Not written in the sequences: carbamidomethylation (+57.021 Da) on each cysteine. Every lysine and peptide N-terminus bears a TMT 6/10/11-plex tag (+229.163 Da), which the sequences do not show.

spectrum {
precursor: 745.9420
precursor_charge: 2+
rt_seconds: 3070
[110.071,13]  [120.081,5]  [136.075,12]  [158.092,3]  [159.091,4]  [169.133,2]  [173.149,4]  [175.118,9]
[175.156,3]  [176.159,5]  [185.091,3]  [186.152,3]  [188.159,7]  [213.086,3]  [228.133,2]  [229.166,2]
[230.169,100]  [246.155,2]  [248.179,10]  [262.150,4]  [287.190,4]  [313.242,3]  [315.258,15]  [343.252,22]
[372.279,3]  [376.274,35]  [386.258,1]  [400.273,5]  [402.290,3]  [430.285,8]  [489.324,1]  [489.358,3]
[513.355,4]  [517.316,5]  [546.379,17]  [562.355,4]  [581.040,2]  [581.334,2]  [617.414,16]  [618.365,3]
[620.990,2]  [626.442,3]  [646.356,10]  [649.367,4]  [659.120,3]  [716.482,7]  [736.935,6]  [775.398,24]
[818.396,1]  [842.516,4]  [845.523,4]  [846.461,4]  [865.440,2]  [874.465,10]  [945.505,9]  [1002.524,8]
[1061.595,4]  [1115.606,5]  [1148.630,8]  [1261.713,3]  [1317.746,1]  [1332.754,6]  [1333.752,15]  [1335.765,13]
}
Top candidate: LSSEEVAGLK
P(correct): 0.99
Molecular formula: C60[13C]8H117N13[15N]2O21 | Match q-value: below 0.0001 | Protein: tRNA (uracil-5-)-methyltransferase homolog A (Trmt2a, Q8BNV1) | Position in protein: 327-336 | Organism: Mus musculus | Observed mass: 1489.869 Da | Residues the ladder does not order: none
Peak assignments:
376.274 → y1 +K
489.358 → y2 +L
546.379 → y3 +G
617.414 → y4 +A
716.482 → y5 +V
845.523 → y6 +E
1061.595 → y8 +SE
1148.630 → y9 +S
343.252 → b1 +L
430.285 → b2 +S
517.316 → b3 +S
646.356 → b4 +E
775.398 → b5 +E
874.465 → b6 +V
945.505 → b7 +A
1002.524 → b8 +G
1115.606 → b9 +L
315.258 → a1
402.290 → a2
489.324 → a3
618.365 → a4
736.935 → parent-H2O++
228.133 → internal VAG
230.169 → cleaved tag

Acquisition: The sample is from Mus musculus. Recorded for this sample: material: CD4+ T cell blasts; extract: streptavidin affinity purification; mixed: p110δ-AviTag vs control pull-down, unstimulated vs TCR-stimulated. Peptides were produced with trypsin as the protease. The measurements used Q Exactive Plus as the mass spectrometer and HCD for fragmentation.